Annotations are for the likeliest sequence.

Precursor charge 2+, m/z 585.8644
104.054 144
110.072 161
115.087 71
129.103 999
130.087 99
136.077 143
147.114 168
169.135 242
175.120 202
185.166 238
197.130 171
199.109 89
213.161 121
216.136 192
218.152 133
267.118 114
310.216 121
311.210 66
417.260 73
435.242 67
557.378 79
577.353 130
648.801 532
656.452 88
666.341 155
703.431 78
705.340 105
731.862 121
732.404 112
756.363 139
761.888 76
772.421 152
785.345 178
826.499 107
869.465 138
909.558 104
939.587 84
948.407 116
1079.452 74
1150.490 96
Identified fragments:
- 175.120: y1
- 104.054: imm(M)
- 577.353: prec-NH3(2+)
- 826.499: b7
- 909.558: y8-NH3
- 656.452: y6
- 939.587: b8
- 557.378: y5
Candidate peptides:
1. MLNRVVLIGR 0.90
Mods: none
Chemical formula: C51H95N17O12S
Mass error: +6.5 ppm
Share of listed intensity explained: 15%
Bonds covered: 5 of 9
Taxon: Acididesulfobacillus acetoxydans
Measured neutral mass: 1169.714 Da

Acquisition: Organism(s): Acididesulfobacillus acetoxydans. The digest was prepared with trypsin. Acquisition: HCD on Orbitrap Exploris 480.